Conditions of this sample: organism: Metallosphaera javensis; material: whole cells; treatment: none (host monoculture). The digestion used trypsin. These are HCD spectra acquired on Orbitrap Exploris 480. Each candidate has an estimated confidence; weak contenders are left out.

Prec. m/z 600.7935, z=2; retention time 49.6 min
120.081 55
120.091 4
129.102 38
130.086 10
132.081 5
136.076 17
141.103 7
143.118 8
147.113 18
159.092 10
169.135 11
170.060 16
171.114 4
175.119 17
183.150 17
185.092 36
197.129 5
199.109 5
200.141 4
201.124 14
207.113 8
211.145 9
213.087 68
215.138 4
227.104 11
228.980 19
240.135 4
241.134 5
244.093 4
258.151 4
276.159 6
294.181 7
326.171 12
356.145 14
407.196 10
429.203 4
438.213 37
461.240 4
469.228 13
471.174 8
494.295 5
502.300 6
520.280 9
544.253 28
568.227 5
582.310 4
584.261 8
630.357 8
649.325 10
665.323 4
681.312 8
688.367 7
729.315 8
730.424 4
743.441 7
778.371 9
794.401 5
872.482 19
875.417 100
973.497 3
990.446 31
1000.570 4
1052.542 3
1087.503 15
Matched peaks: 129.102: y1-H2O; 130.086: y1-NH3; 147.113: y1; 183.150: a2; 211.145: b2; 276.159: y2; 326.171: b3; 356.145: PEE internal; 407.196: y3; 429.203: y7-H2O 2+; 438.213: y7 2+; 469.228: PEEI internal; 471.174: DPEE internal; 520.280: y4; 544.253: y9 2+; 568.227: PDPEE internal; 649.325: y5; 681.312: b6; 729.315: PEEIME internal; 778.371: y6; 794.401: b7; 875.417: y7; 990.446: y8; 1087.503: y9
Best match: LPDPEEIMEK (confidence 0.99)
Modified residues: none; Calculated mass: 1199.5744 Da; Matched intensity: 49%; Backbone bonds with an ion: 9 of 9; Measured neutral mass: 1199.572 Da